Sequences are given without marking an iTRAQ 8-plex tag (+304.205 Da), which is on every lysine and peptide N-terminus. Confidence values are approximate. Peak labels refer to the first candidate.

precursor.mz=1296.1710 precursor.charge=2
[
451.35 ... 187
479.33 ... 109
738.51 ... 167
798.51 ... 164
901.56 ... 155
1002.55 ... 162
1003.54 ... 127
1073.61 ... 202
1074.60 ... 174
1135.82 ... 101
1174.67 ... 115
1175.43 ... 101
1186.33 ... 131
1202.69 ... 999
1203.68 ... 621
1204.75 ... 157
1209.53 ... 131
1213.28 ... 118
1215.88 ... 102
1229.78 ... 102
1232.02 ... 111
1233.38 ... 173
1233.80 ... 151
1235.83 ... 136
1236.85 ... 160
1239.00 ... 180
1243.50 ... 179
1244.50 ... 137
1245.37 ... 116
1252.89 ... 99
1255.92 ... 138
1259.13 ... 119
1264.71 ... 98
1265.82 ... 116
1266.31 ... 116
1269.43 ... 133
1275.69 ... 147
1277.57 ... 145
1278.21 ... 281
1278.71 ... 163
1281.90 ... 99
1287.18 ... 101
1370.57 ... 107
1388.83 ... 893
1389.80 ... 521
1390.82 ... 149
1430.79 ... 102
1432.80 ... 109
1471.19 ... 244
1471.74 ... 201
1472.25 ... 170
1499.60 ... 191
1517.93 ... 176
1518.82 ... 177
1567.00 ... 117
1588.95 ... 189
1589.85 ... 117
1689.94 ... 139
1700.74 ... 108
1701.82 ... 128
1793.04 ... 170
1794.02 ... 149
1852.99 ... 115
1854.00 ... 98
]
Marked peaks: y(1) = 451.35 | y(4) = 738.51 | y(5) = 901.56 | y(9) = 1388.83 | y(10) = 1517.93 | y(11) = 1588.95 | y(13) = 1793.04 | b(5) = 798.51 | b(7) = 1002.55 | b(8) = 1073.61 | b(9) = 1202.69 | b(13) = 1689.94 | b(14) = 1852.99 | a(9) = 1174.67 | b(7) M+1 = 1003.54 | b(8) M+1 = 1074.60 | b(9) M+1 = 1203.68 | y(9) M+1 = 1389.80 | y(10) M+1 = 1518.82 | y(11) M+1 = 1589.85 | y(13) M+1 = 1794.02 | b(14) M+1 = 1854.00
Best match: TATGYGFAEPYNLYSSLK picked at isotope +1
Confidence: 75%
Other candidates: TATGYGFAEPYN[+0.9840]LYSSLK (10%)
From protein: Phosphatidylinositol 3-kinase regulatory subunit alpha (Pik3r1, P26450) | Taxon: Mus musculus

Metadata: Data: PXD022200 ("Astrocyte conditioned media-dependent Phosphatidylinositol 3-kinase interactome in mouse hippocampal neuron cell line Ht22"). Derived from Mus musculus. Light formalin crosslinking, p85 PI3K immunoprecipitation, urea denaturation, TCEP/4-vinylpyridine, trypsin digest, iTRAQ 8plex, pooled; C18 pH 2 cleanup plus high-pH RP fractions; 260-min nano-LC C18, Orbitrap Fusion SPS-MS3 reporter quantification. Experimental condition: strain: Ht22; material: cells; extract: PI3K p85 immunoprecipitate; mixed channels: astrocyte conditioned media x3, cell-free media x3, blocking-peptide negative control. Cleaved with trypsin. Instrument and fragmentation method: Orbitrap Fusion, CID. Fragments were measured at unit resolution, so match them within 0.5 m/z.